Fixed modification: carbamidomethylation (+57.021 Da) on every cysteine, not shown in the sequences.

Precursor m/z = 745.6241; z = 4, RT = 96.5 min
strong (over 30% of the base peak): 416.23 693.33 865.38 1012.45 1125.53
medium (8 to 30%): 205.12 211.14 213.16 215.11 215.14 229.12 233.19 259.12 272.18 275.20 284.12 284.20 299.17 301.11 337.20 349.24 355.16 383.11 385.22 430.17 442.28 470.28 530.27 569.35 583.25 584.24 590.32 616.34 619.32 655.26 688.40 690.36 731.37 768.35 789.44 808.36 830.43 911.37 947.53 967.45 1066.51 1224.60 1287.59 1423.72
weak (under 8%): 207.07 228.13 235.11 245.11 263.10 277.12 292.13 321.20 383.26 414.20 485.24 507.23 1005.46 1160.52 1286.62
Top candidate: AVLWVGYPGEAGGDAIAQVIFGDYNPSGR [0.90]
Modified residues: none
Theoretical neutral mass: 2978.4563 Da
Precursor mass error: +3.7 ppm
Explained intensity: 50%
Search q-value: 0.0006
Observed mass: 2978.467 Da
Residues the ladder does not order: A1-L3, G6-Y7, P8-Q18, P26-R29
Marked peaks: 416.23 = y(4) | 530.27 = y(5) | 693.33 = y(6) | 808.36 = y(7) | 865.38 = y(8) | 1012.45 = y(9) | 1125.53 = y(10) | 1224.60 = y(11) | 284.20 = b(3) | 470.28 = b(4) | 569.35 = b(5) | 789.44 = b(7) | 442.28 = a(4) | 213.16 = int VL | 228.13 = int QV | 284.12 = int PGE | 299.17 = int AQV | 301.11 = int AGGD | 355.16 = int PGEA

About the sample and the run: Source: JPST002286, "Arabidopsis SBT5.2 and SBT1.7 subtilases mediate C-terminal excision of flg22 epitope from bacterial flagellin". Recorded for this sample: organism: Arabidopsis thaliana; strain: Columbia; material: leaf apoplastic fluid; genotype: wild type; extract: Lys-C/trypsin digest. The digestion used trypsin. Acquisition details: instrument Q Exactive, fragmentation HCD.